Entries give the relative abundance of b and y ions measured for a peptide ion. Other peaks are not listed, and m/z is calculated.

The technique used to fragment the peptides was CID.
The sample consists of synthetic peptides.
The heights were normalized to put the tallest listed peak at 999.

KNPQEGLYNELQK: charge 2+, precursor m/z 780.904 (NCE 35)
<peak mz="243.145" i="40"/> <b2>;
<peak mz="275.171" i="30"/> <y2>;
<peak mz="340.198" i="30"/> <b3>;
<peak mz="388.255" i="80"/> <y3>;
<peak mz="468.257" i="20"/> <b4>;
<peak mz="517.298" i="50"/> <y4>;
<peak mz="587.280" i="50"/> <b10^2+>;
<peak mz="597.299" i="110"/> <b5>;
<peak mz="611.309" i="70"/> <y10^2+>;
<peak mz="631.341" i="120"/> <y5>;
<peak mz="643.822" i="20"/> <b11^2+>;
<peak mz="659.836" i="649"/> <y11^2+>;
<peak mz="707.852" i="160"/> <b12^2+>;
<peak mz="716.857" i="609"/> <y12^2+>;
<peak mz="767.405" i="80"/> <b7>;
<peak mz="794.404" i="180"/> <y6>;
<peak mz="907.488" i="50"/> <y7>;
<peak mz="930.468" i="80"/> <b8>;
<peak mz="964.510" i="460"/> <y8>;
<peak mz="1044.511" i="60"/> <b9>;
<peak mz="1093.552" i="210"/> <y9>;
<peak mz="1173.553" i="120"/> <b10>;
<peak mz="1221.611" i="30"/> <y10>;
<peak mz="1286.638" i="150"/> <b11>;
<peak mz="1318.664" i="999"/> <y11>;
<peak mz="1414.696" i="110"/> <b12>;
<peak mz="1432.707" i="140"/> <y12>

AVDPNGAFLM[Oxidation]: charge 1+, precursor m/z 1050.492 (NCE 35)
<peak mz="426.206" i="60"/> <y3>;
<peak mz="497.235" i="30"/> <b5>;
<peak mz="554.257" i="70"/> <b6>;
<peak mz="625.294" i="310"/> <b7>;
<peak mz="668.307" i="20"/> <y6>;
<peak mz="765.360" i="769"/> <y7>;
<peak mz="772.362" i="559"/> <b8>;
<peak mz="880.387" i="519"/> <y8>;
<peak mz="885.446" i="999"/> <b9>

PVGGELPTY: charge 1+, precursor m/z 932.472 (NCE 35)
<peak mz="283.129" i="20"/> <y2>;
<peak mz="311.171" i="50"/> <b4>;
<peak mz="380.182" i="170"/> <y3>;
<peak mz="440.214" i="170"/> <b5>;
<peak mz="493.266" i="110"/> <y4>;
<peak mz="553.298" i="999"/> <b6>;
<peak mz="622.308" i="40"/> <y5>;
<peak mz="650.351" i="240"/> <b7>;
<peak mz="679.330" i="10"/> <y6>;
<peak mz="736.351" i="80"/> <y7>;
<peak mz="751.398" i="519"/> <b8>

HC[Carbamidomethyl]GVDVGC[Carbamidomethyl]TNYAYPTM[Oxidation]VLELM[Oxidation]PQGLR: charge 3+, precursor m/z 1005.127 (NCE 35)
<peak mz="285.672" i="10"/> <y5^2+>;
<peak mz="288.203" i="20"/> <y2>;
<peak mz="345.224" i="10"/> <y3>;
<peak mz="355.118" i="30"/> <b3>;
<peak mz="363.155" i="20"/> <b7^2+>;
<peak mz="415.731" i="20"/> <y7^2+>;
<peak mz="443.171" i="40"/> <b8^2+>;
<peak mz="454.187" i="40"/> <b4>;
<peak mz="473.283" i="20"/> <y4>;
<peak mz="493.695" i="30"/> <b9^2+>;
<peak mz="536.795" i="30"/> <y9^2+>;
<peak mz="550.716" i="20"/> <b10^2+>;
<peak mz="569.214" i="90"/> <b5>;
<peak mz="570.336" i="609"/> <y5>;
<peak mz="586.329" i="20"/> <y10^2+>;
<peak mz="632.248" i="90"/> <b11^2+>;
<peak mz="659.846" i="60"/> <y11^2+>;
<peak mz="667.766" i="60"/> <b12^2+>;
<peak mz="668.282" i="70"/> <b6>;
<peak mz="710.370" i="70"/> <y12^2+>;
<peak mz="717.371" i="440"/> <y6>;
<peak mz="725.304" i="50"/> <b7>;
<peak mz="749.298" i="240"/> <b13^2+>;
<peak mz="758.897" i="539"/> <y13^2+>;
<peak mz="797.824" i="100"/> <b14^2+>;
<peak mz="830.455" i="380"/> <y7>;
<peak mz="840.428" i="290"/> <y14^2+>;
<peak mz="848.348" i="50"/> <b15^2+>;
<peak mz="875.947" i="90"/> <y15^2+>;
<peak mz="885.334" i="80"/> <b8>;
<peak mz="921.866" i="160"/> <b16^2+>;
<peak mz="957.479" i="60"/> <y16^2+>;
<peak mz="959.498" i="370"/> <y8>;
<peak mz="971.400" i="380"/> <b17^2+>;
<peak mz="986.382" i="999"/> <b9>;
<peak mz="1014.500" i="10"/> <y17^2+>;
<peak mz="1027.942" i="90"/> <b18^2+>;
<peak mz="1065.024" i="40"/> <y18^2+>;
<peak mz="1072.582" i="260"/> <y9>;
<peak mz="1092.463" i="220"/> <b19^2+>;
<peak mz="1100.425" i="110"/> <b10>;
<peak mz="1145.039" i="50"/> <y19^2+>;
<peak mz="1149.005" i="310"/> <b20^2+>;
<peak mz="1171.650" i="120"/> <y10>;
<peak mz="1173.550" i="100"/> <y20^2+>;
<peak mz="1223.084" i="999"/> <y21^2+>;
<peak mz="1263.488" i="70"/> <b11>;
<peak mz="1271.049" i="30"/> <b22^2+>;
<peak mz="1280.598" i="40"/> <y22^2+>;
<peak mz="1318.686" i="40"/> <y11>;
<peak mz="1330.132" i="30"/> <y23^2+>;
<peak mz="1334.525" i="270"/> <b12>;
<peak mz="1358.643" i="50"/> <y24^2+>;
<peak mz="1363.589" i="70"/> <b24^2+>;
<peak mz="1419.733" i="130"/> <y12>;
<peak mz="1438.658" i="30"/> <y25^2+>;
<peak mz="1497.589" i="500"/> <b13>;
<peak mz="1516.786" i="310"/> <y13>;
<peak mz="1679.849" i="20"/> <y14>;
<peak mz="1695.689" i="20"/> <b15>;
<peak mz="1941.793" i="10"/> <b17>

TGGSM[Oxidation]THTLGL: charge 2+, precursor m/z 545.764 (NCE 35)
<peak mz="159.076" i="40"/> <b2>;
<peak mz="189.123" i="340"/> <y2>;
<peak mz="216.098" i="50"/> <b3>;
<peak mz="270.661" i="30"/> <y5^2+>;
<peak mz="302.207" i="90"/> <y3>;
<peak mz="303.130" i="70"/> <b4>;
<peak mz="321.184" i="10"/> <y6^2+>;
<peak mz="344.640" i="130"/> <b7^2+>;
<peak mz="394.702" i="10"/> <y7^2+>;
<peak mz="395.163" i="140"/> <b8^2+>;
<peak mz="403.255" i="130"/> <y4>;
<peak mz="438.218" i="370"/> <y8^2+>;
<peak mz="450.165" i="130"/> <b5>;
<peak mz="451.705" i="519"/> <b9^2+>;
<peak mz="466.729" i="400"/> <y9^2+>;
<peak mz="480.216" i="450"/> <b10^2+>;
<peak mz="495.240" i="360"/> <y10^2+>;
<peak mz="551.213" i="20"/> <b6>;
<peak mz="641.362" i="300"/> <y6>;
<peak mz="688.272" i="230"/> <b7>;
<peak mz="788.397" i="190"/> <y7>;
<peak mz="789.320" i="370"/> <b8>;
<peak mz="875.429" i="150"/> <y8>;
<peak mz="902.404" i="999"/> <b9>;
<peak mz="932.451" i="260"/> <y9>;
<peak mz="959.425" i="180"/> <b10>;
<peak mz="989.472" i="60"/> <y10>

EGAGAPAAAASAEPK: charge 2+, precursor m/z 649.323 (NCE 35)
<peak mz="244.166" i="100"/> <y2>;
<peak mz="258.108" i="40"/> <b3>;
<peak mz="315.130" i="10"/> <b4>;
<peak mz="372.698" i="10"/> <y8^2+>;
<peak mz="373.208" i="60"/> <y3>;
<peak mz="386.167" i="180"/> <b5>;
<peak mz="408.217" i="20"/> <y9^2+>;
<peak mz="444.245" i="50"/> <y4>;
<peak mz="456.743" i="80"/> <y10^2+>;
<peak mz="520.772" i="110"/> <y12^2+>;
<peak mz="531.277" i="140"/> <y5>;
<peak mz="554.257" i="70"/> <b7>;
<peak mz="556.291" i="20"/> <y13^2+>;
<peak mz="584.801" i="100"/> <y14^2+>;
<peak mz="602.314" i="190"/> <y6>;
<peak mz="625.294" i="210"/> <b8>;
<peak mz="673.352" i="270"/> <y7>;
<peak mz="696.331" i="90"/> <b9>;
<peak mz="744.389" i="130"/> <y8>;
<peak mz="767.368" i="100"/> <b10>;
<peak mz="815.426" i="40"/> <y9>;
<peak mz="854.400" i="40"/> <b11>;
<peak mz="912.479" i="999"/> <y10>;
<peak mz="925.437" i="140"/> <b12>;
<peak mz="983.516" i="10"/> <y11>;
<peak mz="1040.537" i="130"/> <y12>;
<peak mz="1054.480" i="240"/> <b13>;
<peak mz="1151.533" i="30"/> <b14>;
<peak mz="1168.596" i="10"/> <y14>

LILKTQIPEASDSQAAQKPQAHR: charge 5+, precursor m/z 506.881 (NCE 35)
<peak mz="175.119" i="20"/> <y1>;
<peak mz="227.175" i="100"/> <b2>;
<peak mz="312.178" i="20"/> <y2>;
<peak mz="336.190" i="100"/> <y9^3+>;
<peak mz="340.259" i="30"/> <b3>;
<peak mz="349.234" i="50"/> <b6^2+>;
<peak mz="368.714" i="50"/> <y6^2+>;
<peak mz="378.876" i="70"/> <y10^3+>;
<peak mz="383.215" i="20"/> <y3>;
<peak mz="405.776" i="210"/> <b7^2+>;
<peak mz="407.886" i="70"/> <y11^3+>;
<peak mz="432.744" i="120"/> <y7^2+>;
<peak mz="446.229" i="30"/> <y12^3+>;
<peak mz="454.302" i="40"/> <b8^2+>;
<peak mz="468.354" i="460"/> <b4>;
<peak mz="475.239" i="60"/> <y13^3+>;
<peak mz="498.918" i="300"/> <y14^3+>;
<peak mz="511.274" i="10"/> <y4>;
<peak mz="518.824" i="30"/> <b9^2+>;
<peak mz="541.933" i="30"/> <y15^3+>;
<peak mz="554.342" i="50"/> <b10^2+>;
<peak mz="567.810" i="310"/> <y10^2+>;
<peak mz="569.402" i="80"/> <b5>;
<peak mz="574.284" i="999"/> <y16^3+>;
<peak mz="597.858" i="40"/> <b11^2+>;
<peak mz="608.326" i="190"/> <y5>;
<peak mz="611.326" i="20"/> <y11^2+>;
<peak mz="641.690" i="20"/> <b18^3+>;
<peak mz="654.664" i="30"/> <y18^3+>;
<peak mz="655.372" i="120"/> <b12^2+>;
<peak mz="668.839" i="20"/> <y12^2+>;
<peak mz="688.347" i="20"/> <y19^3+>;
<peak mz="697.461" i="140"/> <b6>;
<peak mz="698.888" i="110"/> <b13^2+>;
<peak mz="712.355" i="20"/> <y13^2+>;
<peak mz="716.727" i="20"/> <b20^3+>;
<peak mz="736.421" i="20"/> <y6>;
<peak mz="762.917" i="80"/> <b14^2+>;
<peak mz="768.740" i="10"/> <y21^3+>;
<peak mz="786.092" i="20"/> <b22^3+>;
<peak mz="798.436" i="20"/> <b15^2+>;
<peak mz="810.545" i="250"/> <b7>;
<peak mz="812.395" i="40"/> <y15^2+>

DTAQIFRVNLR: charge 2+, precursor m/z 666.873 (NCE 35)
<peak mz="288.119" i="20"/> <b3>;
<peak mz="402.246" i="20"/> <y3>;
<peak mz="416.178" i="20"/> <b4>;
<peak mz="459.288" i="10"/> <y7^2+>;
<peak mz="501.314" i="50"/> <y4>;
<peak mz="523.317" i="10"/> <y8^2+>;
<peak mz="529.262" i="10"/> <b5>;
<peak mz="558.835" i="30"/> <y9^2+>;
<peak mz="609.359" i="999"/> <y10^2+>;
<peak mz="657.415" i="30"/> <y5>;
<peak mz="832.431" i="20"/> <b7>;
<peak mz="931.500" i="10"/> <b8>;
<peak mz="1045.542" i="20"/> <b9>;
<peak mz="1158.627" i="40"/> <b10>